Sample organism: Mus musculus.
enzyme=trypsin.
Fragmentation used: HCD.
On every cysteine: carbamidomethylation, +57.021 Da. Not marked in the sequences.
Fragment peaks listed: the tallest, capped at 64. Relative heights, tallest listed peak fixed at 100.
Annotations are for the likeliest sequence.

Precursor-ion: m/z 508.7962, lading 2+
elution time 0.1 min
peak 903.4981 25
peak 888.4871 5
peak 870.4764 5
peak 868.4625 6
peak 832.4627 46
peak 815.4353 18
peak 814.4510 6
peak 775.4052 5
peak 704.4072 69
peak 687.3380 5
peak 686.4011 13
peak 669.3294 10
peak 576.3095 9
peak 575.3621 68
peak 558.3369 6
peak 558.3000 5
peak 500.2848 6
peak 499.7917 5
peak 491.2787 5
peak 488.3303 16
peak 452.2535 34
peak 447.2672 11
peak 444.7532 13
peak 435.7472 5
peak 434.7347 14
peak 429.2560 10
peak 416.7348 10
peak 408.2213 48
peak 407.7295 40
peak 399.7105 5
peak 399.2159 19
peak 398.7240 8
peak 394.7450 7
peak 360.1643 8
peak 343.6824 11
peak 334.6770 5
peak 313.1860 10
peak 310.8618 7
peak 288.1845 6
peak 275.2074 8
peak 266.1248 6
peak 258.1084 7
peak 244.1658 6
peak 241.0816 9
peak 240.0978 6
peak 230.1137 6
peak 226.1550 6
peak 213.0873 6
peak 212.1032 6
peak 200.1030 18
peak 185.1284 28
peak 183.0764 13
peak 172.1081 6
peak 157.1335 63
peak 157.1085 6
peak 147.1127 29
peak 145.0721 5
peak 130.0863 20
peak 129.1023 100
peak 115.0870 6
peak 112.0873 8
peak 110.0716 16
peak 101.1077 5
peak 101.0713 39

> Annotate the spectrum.
y1 +K: 147.1127
y2 +K: 275.2074
y4 +GR: 488.3303
y5 +S: 575.3621
y5++: 288.1845
y6 +E: 704.4072
y7 +Q: 832.4627
y7++: 416.7348
y8 +A: 903.4981
y8++: 452.2535
b2 +LA: 185.1284
b3 +Q: 313.1860
b8: 870.4764
b8++: 435.7472
y1-H2O: 129.1023
y1-NH3: 130.0863
y5-NH3: 558.3369
y7-H2O: 814.4510
y7-NH3: 815.4353
y7-H2O++: 407.7295
y7-NH3++: 408.2213
a2: 157.1335
precursor-H2O++: 499.7917
precursor-NH3++: 500.2848
internal-AQ-CO: 172.1081
internal-AQ: 200.1030
internal-QE-CO: 230.1137
internal-QE-H2O: 240.0978
internal-QE: 258.1084
internal-SGRK: 429.2560
immonium Q: 101.0713
immonium K: 101.1077
immonium R-NH3: 112.0873

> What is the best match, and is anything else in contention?
1. LAQESGRKK (prob. 99%)

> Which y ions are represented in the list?
y1, y2, y4, y5, y6, y7 and y8.

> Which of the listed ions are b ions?
b2, b3 and b8.

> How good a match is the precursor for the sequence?
Error in ppm: +0.4 (calculated m/z 508.7960).

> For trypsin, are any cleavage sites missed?
Count: 2. Location: after R7 and K8.